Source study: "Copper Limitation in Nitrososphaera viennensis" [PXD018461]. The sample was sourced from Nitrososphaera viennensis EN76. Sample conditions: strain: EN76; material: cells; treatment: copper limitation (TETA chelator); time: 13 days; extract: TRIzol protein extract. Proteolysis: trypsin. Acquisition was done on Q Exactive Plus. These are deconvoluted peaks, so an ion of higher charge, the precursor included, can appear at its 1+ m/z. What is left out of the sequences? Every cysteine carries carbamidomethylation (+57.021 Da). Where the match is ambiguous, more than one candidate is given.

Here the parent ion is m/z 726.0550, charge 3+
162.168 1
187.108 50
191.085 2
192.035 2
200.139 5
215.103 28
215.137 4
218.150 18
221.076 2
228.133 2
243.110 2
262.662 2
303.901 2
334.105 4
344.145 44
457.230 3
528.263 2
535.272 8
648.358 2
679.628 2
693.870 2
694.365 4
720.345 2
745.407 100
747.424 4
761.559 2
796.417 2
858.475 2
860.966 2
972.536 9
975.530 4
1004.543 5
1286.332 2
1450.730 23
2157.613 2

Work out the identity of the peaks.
[(218.150, "y2"), (535.272, "y5"), (648.358, "y6"), (745.407, "y7"), (972.536, "y9"), (796.417, "y14^2"), (215.103, "b2"), (344.145, "b3"), (457.230, "b4"), (200.139, "y2-H2O"), (187.108, "a2"), (228.133, "internal-NI"), (243.110, "internal-QN"), (528.263, "internal-PISTE")]

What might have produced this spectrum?
DVEIKYAKEQNIPISTEAK (0.99)

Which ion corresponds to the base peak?
m/z 745.407 is assigned as y7, that is, the last 7 residues (PISTEAK), charge 1+.

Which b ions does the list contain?
b2, b3 and b4.